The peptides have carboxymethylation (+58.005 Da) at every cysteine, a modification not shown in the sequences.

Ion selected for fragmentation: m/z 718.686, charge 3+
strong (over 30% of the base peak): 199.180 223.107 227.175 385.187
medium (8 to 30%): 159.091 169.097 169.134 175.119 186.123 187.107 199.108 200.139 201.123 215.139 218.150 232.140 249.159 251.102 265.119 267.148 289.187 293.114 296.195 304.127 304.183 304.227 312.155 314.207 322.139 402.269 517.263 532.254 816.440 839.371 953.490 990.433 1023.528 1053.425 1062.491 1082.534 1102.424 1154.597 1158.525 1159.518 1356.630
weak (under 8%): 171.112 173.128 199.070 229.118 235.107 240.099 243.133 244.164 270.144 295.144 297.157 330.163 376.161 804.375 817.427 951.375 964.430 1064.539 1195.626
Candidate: LLSYASYCIEHGDLELAAK [near certain]
Modified residues: only the fixed ones
Elemental formula: C96H148N22O32S
Share of listed intensity explained: 37%
Cleavages seen: 10 of 18
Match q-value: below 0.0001
Measured neutral mass: 2153.036 Da
Residues the ladder does not order: Y4-Y7, G12-E15, A18-K19
Peak labels: 218.150 y2, 289.187 y3, 402.269 y4, 816.440 y8, 953.490 y9, 1082.534 y10, 1195.626 y11, 1356.630 y12, 964.430 y17^2, 227.175 b2, 314.207 b3, 200.139 y2-H2O, 201.123 y2-NH3, 1064.539 y10-H2O, 296.195 b3-H2O, 199.180 a2, 304.127 internal SYA-H2O, 322.139 internal SYA

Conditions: The study covers Callithrix jacchus and Mus musculus. The sample: health: normal; time: adult; extract: postsynaptic density fraction. The enzyme used for digestion was trypsin. The measurements used Q Exactive HF-X as the mass spectrometer and HCD for fragmentation.